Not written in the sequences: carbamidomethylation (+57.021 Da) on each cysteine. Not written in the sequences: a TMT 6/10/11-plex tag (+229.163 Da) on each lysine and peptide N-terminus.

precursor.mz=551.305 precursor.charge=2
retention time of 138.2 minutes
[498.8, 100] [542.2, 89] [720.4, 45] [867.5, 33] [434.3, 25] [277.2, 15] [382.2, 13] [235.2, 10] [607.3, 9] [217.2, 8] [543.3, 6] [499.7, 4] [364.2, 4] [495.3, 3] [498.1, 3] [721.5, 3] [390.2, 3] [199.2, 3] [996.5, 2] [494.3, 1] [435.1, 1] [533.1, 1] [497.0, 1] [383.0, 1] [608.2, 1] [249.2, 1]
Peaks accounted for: 217.2: y2-H2O+; 235.2: y2+; 364.2: y3-H2O+; 382.2: y3+; 383.0: y3+ isotope; 494.3: b2+; 495.3: y4+; 542.2: p-H2O++; 607.3: b3+; 608.2: b3+ isotope; 720.4: b4+; 721.5: b4+ isotope; 867.5: b5+; 996.5: b6+
Peptide: TYLLFES [firm]
Modified residues: only the fixed ones
Chemical formula: C50[13C]4H81N8[15N]O15
Monoisotopic mass: 1100.5957 Da
Share of listed intensity explained: 58%
Backbone bonds with an ion: 5 of 6
Source protein: Nucleolar protein 56 (PAPYR_10545, A0ABQ8UBD6)
Location: 820-826
Order not fixed by the main ion series: T1-Y2

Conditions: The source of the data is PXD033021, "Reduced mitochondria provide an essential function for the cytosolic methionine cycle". This one is from Paratrimastix pyriformis. Protein digestion was performed with trypsin. Run on Orbitrap Fusion, fragmented with CID. Fragments were measured at unit resolution, so match them within 0.5 m/z.